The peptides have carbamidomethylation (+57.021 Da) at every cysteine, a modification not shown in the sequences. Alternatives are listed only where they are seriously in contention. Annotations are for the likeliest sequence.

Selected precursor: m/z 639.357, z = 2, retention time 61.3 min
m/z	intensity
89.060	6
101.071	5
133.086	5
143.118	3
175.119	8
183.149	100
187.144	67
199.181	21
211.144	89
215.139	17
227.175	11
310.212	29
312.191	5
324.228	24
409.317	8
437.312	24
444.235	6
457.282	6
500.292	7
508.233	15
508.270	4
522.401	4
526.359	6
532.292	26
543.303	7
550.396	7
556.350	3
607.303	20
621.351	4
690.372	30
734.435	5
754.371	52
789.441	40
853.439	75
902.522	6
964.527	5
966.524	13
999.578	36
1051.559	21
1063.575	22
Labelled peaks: [(175.12, "y1 +R"), (508.23, "y3 +WM[Oxidation]"), (607.30, "y4 +V"), (754.37, "y5 +F"), (853.44, "y6 +V"), (966.52, "y7 +I"), (1063.58, "y8 +P"), (532.29, "y8^2+"), (215.14, "b2 +TL"), (312.19, "b3 +P"), (444.24, "y3-CH4SO"), (543.30, "y4-CH4SO"), (690.37, "y5-CH4SO"), (789.44, "y6-CH4SO"), (902.52, "y7-CH4SO"), (999.58, "y8-CH4SO"), (500.29, "y8-CH4SO^2+"), (187.14, "a2"), (310.21, "internal PIV"), (324.23, "internal LPI"), (457.28, "internal PIVF"), (556.35, "internal PIVFV")]
Ranking:
#1 TLPIVFVWM[Oxidation]R (confidence 0.99)
Molecular formula: C62H96N14O13S
Explained intensity: 61%
Bond coverage: 7 of 9
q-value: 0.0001
Stretches of unproven order: T1-L2, W8-M9

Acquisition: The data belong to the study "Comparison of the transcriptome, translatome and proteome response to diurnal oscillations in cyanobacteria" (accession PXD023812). The sample was prepared from Synechocystis sp. PCC 6803 substr. GT-I. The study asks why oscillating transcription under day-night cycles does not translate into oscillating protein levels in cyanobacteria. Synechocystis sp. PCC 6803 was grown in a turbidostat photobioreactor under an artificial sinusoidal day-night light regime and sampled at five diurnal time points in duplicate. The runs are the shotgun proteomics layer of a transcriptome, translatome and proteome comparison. Sample details: strain: PCC 6803 substrain GT-I; material: cells; medium: BG-11; setting: turbidostat photobioreactor, artificial day-night light regime, 7% CO2. The protein sample was treated with trypsin for digestion. Instrument and fragmentation method: Q Exactive HF, HCD.